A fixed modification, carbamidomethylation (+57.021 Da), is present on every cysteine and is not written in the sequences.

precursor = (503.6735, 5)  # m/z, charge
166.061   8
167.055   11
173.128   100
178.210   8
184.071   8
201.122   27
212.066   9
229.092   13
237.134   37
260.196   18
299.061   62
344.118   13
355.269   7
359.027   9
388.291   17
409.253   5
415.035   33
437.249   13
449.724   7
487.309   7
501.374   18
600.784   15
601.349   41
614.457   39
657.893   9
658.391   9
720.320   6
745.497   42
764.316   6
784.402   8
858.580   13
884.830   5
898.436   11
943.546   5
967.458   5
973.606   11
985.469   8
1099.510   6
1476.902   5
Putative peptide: SIVHPSYNSNTLNNDIMLIKLK [99%]
PTMs: none
Calculated monoisotopic mass: 2513.3312 Da
Explained intensity: 74%
From protein: Serine protease 1 (PRSS1, P00760)
Protein positions: 93-114
Taxon: Bos taurus
Measured neutral mass: 2513.331 Da
Order not shown by the fragments: S1-I2, V3-H4, P5-Y7, L21-K22
Peak identities: 173.128 a2; 745.497 y6; 601.349 y10²⁺; 614.457 y5; 237.134 int. VH; 201.122 b2; 501.374 y4; 260.196 y2; 388.291 y3; 600.784 b11²⁺; 437.249 b4; 229.092 int. NN; 858.580 y7; 344.118 int. NND; 898.436 b8; 973.606 y8; 658.391 y11²⁺+i; 657.893 y11²⁺; 784.402 b7; 985.469 b9; 487.309 y8²⁺; 449.724 b8²⁺; 355.269 int. LIK; 1099.510 b10; 409.253 a4; 967.458 b9-H2O

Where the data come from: Derived from Mycolicibacterium smegmatis. enzyme=trypsin. MS2 spectra: HCD, acquired on Orbitrap Fusion Lumos.